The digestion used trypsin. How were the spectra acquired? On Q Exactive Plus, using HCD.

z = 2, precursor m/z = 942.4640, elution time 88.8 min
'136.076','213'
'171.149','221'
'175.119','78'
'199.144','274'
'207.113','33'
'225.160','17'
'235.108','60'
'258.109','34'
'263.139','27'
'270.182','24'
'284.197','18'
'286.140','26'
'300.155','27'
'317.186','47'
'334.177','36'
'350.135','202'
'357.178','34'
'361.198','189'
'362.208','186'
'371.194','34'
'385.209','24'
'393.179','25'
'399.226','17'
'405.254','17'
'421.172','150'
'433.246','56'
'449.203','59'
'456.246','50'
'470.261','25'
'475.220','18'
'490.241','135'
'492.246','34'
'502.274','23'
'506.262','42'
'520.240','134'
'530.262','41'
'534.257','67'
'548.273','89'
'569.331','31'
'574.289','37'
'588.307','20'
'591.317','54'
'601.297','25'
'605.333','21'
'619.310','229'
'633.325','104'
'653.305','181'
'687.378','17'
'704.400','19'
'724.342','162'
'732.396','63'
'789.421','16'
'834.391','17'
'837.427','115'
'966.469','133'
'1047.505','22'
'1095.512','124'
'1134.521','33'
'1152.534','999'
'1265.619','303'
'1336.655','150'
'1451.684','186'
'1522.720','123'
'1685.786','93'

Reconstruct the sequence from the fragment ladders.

The precursor m/z of 942.4640 at charge 2+ translates to a neutral mass of 1882.913 Da.

y series read C-terminus first; origin at water plus a proton (19.018):
y1 175.119: +156.101 = R
y2 361.198: +186.079 = W
y3 490.241: +129.043 = E
y4 653.305: +163.064 = Y
y5 724.342: +71.037 = A
y6 837.427: +113.085 = L/I
y7 966.469: +129.042 = E
y8 1095.512: +129.043 = E
y9 1152.534: +57.022 = G
y10 1265.619: +113.085 = L/I
y11 1336.655: +71.036 = A
y12 1451.684: +115.029 = D
y13 1522.720: +71.036 = A
y14 1685.786: +163.066 = Y
From the final y ion to the whole peptide (MH+): 198.13 = tentatively V + V

The b ions, taken from the N-terminus, build up from a proton (1.007):
b2 199.144: +198.137 = tentatively V + V
b3 362.208: +163.064 = Y
b4 433.246: +71.038 = A
b5 548.273: +115.027 = D
b6 619.310: +71.037 = A
b7 732.396: +113.086 = L/I
b8 789.421: +57.025 = G
b10 1047.505: +258.084 = tentatively E + E

That gives [198.137 Da]YADALGEELAYEWR; these steps do not settle the rest. L = Leu or Ile.

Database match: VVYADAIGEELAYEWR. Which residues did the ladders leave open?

The gap of 198.137 is VV, calculated 198.137.
The whole peptide comes to 1882.910 Da, against 1882.913 measured.

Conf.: almost certain, 99%
Assigned peaks: 136.08 is immonium Y; 171.15 is a2; 175.12 is y1; 199.14 is b2; 207.11 is internal-YA-CO; 235.11 is internal-YA; 258.11 is internal-ADA; 263.14 is internal-VY; 300.16 is internal-DAI; 334.18 is internal-VYA; 350.14 is internal-YAD; 357.18 is internal-DAIG; 361.20 is y2; 362.21 is b3; 371.19 is internal-ADAI; 405.25 is a4; 421.17 is internal-YADA; 433.25 is b4; 449.20 is internal-VYAD; 490.24 is y3; 530.26 is b5-H2O; 548.27 is b5; 591.32 is a6; 601.30 is b6-H2O; 619.31 is b6; 653.31 is y4; 704.40 is a7; 724.34 is y5; 732.40 is b7; 789.42 is b8; 834.39 is y14-H2O++; 837.43 is y6; 966.47 is y7; 1047.51 is b10; 1095.51 is y8; 1134.52 is y9-H2O; 1152.53 is y9; 1265.62 is y10; 1336.66 is y11; 1451.68 is y12; 1522.72 is y13; 1685.79 is y14